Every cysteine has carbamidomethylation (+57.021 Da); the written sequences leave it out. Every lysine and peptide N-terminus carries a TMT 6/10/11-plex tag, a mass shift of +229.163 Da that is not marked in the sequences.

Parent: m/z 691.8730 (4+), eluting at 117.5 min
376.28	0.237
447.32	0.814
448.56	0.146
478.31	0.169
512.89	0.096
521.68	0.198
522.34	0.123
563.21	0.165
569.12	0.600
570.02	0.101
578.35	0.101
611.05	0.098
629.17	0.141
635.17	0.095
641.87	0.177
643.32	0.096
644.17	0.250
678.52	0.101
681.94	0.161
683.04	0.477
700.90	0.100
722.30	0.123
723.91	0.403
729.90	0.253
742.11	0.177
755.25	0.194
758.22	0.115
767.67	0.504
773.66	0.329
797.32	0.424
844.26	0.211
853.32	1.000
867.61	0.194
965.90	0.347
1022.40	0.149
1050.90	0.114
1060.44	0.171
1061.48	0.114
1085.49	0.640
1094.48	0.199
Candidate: QWVDQSSPVLLDNPVLGSMAK with a sodium ion in place of a proton (+21.982 Da) (unlocalised) 0.40; else none of these 0.60
Marked peaks: 376.28 y1, 447.32 y2, 578.35 y3, 641.87 y10++, 643.32 b3, 722.30 y5, 742.11 b11++, 755.25 y12++, 758.22 b4, 853.32 y14++, 867.61 b13++, 965.90 b15++, 1022.40 b16++, 1050.90 b17++, 1060.44 b7, 1094.48 b18++

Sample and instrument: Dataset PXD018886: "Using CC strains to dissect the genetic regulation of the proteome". Source organism: Mus musculus. Conditions of this sample: material: liver; strain: Collaborative Cross inbred strains (mixed); mixed: 10 Collaborative Cross mice of both sexes plus pooled reference channel. Peptides were produced with trypsin as the protease. For these measurements the instrument was Orbitrap Fusion Lumos and fragmentation was done by CID. MS2 resolution: low (0.5 m/z tolerance).